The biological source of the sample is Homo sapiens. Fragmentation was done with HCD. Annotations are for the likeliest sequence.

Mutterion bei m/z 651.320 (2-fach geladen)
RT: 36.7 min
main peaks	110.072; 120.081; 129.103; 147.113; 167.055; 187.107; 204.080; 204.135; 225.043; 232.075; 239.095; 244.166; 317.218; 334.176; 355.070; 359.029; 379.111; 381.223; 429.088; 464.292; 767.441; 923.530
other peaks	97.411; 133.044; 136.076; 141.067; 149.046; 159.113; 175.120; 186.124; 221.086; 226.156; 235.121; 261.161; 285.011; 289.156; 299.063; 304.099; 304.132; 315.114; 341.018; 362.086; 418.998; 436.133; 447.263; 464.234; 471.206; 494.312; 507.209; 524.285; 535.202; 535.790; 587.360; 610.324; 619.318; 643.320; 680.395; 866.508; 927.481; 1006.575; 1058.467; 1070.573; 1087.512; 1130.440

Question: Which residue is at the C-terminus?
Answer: That is lysine (K).

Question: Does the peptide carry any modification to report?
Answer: Yes. Modification(s): carbamidomethylation on C1 and oxidation on M3.

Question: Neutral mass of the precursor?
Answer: Take the m/z, subtract 1.00728, multiply what remains by 2, and you get 1300.625 Da.

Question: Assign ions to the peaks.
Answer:
| m/z | ion |
|---|---|
| 147.113 | y1 +K |
| 244.166 | y2 +P |
| 381.223 | y3 +H |
| 494.312 | y4 +I |
| 767.441 | y7 +SSV |
| 866.508 | y8 +V |
| 923.530 | y9 +G |
| 1070.573 | y10 +M[+15.9949] |
| 535.790 | y10++ |
| 232.075 | b2 +C[+57.0215]A |
| 379.111 | b3 +M[+15.9949] |
| 436.133 | b4 +G |
| 535.202 | b5 +V |
| 1058.467 | b10 |
| 129.103 | y1-H2O |
| 226.156 | y2-H2O |
| 1006.575 | y10-CH4SO |
| 315.114 | b3-CH4SO |
| 471.206 | b5-CH4SO |
| 133.044 | a1 |
| 204.080 | a2 |
| 507.209 | a5 |
| 619.318 | parent-CH4SO++ |
| 304.132 | internal-M[+15.9949]GV |
| 110.072 | imm. H |

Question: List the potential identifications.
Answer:
#1 C[+57.0215]AM[+15.9949]GVSSVIHPK: 99%

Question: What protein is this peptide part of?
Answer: Oxygen-dependent coproporphyrinogen-III oxidase, mitochondrial (CPOX, P36551), residues 239 to 250.